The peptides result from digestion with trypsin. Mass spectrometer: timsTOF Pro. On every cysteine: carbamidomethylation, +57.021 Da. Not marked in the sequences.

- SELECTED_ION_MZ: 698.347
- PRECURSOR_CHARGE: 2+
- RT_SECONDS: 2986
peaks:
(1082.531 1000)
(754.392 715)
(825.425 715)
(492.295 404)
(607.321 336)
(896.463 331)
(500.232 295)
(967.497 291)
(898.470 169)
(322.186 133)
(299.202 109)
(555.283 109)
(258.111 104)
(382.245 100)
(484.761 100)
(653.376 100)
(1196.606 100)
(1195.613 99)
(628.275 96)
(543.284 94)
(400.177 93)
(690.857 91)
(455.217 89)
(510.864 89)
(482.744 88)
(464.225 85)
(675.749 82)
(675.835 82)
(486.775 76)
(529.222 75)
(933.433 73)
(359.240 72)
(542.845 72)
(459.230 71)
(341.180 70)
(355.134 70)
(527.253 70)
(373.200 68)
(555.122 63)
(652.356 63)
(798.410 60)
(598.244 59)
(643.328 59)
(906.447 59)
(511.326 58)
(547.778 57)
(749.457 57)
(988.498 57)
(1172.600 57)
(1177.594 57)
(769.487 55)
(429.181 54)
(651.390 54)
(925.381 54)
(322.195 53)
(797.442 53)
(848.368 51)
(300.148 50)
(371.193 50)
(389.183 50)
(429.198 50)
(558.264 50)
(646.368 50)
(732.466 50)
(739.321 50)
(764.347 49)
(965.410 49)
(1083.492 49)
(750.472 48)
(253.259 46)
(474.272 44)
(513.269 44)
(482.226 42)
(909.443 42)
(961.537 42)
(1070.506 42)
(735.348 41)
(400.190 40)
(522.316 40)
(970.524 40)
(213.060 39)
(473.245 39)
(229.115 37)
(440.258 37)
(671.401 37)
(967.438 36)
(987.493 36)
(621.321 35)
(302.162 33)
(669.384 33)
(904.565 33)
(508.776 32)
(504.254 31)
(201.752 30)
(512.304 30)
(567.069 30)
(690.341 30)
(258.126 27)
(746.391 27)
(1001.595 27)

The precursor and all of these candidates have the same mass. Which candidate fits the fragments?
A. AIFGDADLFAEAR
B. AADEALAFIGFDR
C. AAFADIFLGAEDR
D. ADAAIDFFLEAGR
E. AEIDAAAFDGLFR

E; AEIDAAAFDGLFR.

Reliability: 99%
Ion assignments: y10 = 1082.531, y6 = 754.392, y7 = 825.425, y4 = 492.295, y5 = 607.321, y8 = 896.463, b5 = 500.232, y9 = 967.497, y2 = 322.186, int DAA = 258.111, y11 = 1195.613, y11-H2O = 1177.594, int IDAA = 371.193, b4 = 429.198, b5-H2O = 482.226